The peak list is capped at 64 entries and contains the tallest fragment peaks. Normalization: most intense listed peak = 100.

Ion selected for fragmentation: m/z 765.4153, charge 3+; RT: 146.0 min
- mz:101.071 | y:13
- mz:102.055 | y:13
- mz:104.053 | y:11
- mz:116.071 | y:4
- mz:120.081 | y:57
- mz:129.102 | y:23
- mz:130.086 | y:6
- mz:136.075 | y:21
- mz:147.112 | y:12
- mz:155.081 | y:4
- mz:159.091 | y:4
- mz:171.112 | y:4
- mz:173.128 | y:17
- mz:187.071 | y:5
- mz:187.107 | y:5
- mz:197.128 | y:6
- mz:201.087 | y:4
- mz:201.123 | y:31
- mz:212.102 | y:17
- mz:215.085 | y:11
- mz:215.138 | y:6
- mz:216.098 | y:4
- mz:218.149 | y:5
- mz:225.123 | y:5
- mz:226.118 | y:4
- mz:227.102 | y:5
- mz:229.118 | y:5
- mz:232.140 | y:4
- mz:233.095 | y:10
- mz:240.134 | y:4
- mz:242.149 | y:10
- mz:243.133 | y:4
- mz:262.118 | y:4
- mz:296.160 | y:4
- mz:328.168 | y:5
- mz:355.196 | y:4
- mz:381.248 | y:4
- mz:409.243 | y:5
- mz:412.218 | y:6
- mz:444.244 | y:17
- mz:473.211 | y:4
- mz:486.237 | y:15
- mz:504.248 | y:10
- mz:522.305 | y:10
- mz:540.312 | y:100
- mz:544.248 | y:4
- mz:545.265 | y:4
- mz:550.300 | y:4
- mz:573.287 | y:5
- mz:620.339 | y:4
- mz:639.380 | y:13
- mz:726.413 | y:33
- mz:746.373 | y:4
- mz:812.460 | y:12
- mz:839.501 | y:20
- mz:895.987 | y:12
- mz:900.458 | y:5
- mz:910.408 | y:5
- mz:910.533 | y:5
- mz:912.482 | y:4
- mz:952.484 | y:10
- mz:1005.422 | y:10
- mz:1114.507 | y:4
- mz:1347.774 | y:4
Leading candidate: MTLGTPPTLPNFNALSVPPAGAK
Probability correct: 0.90
PTMs: none
Chemical formula: C104H168N26O30S
Protein match: SCY1-like protein 2 (SCYL2, Q6P3W7)
Residues: 806-828
Protein's organism: Homo sapiens
Fragment annotation:
- y1, 147.112
- y2, 218.149
- y6, 540.312
- y7, 639.380
- y8, 726.413
- y9, 839.501
- y10, 910.533
- y18++, 895.987
- b2, 233.095
- b5, 504.248
- b9, 912.482
- y1-H2O, 129.102
- y1-NH3, 130.086
- y2-NH3, 201.123
- y8-NH3++, 355.196
- b2-H2O, 215.085
- b3-H2O, 328.168
- b5-H2O, 486.237
- int. LG, 171.112
- int. SV, 187.107
- int. VP, 197.128
- int. PN, 212.102
- int. TL, 215.138
- int. PAG, 226.118
- int. NF, 262.118
- int. TPP, 296.160
- int. PPTL, 409.243
- int. PNFN, 473.211
- int. PNFNA, 544.248
- int. PPTLPN, 620.339
- immonium M, 104.053
- immonium F, 120.081

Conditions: The sample originates from Homo sapiens. Sample conditions: method: strong cation exchange fractionation; extract: strong cation exchange peptide fraction; fraction: SCX fraction 3. The sample was digested using trypsin. MS/MS fragmentation: HCD.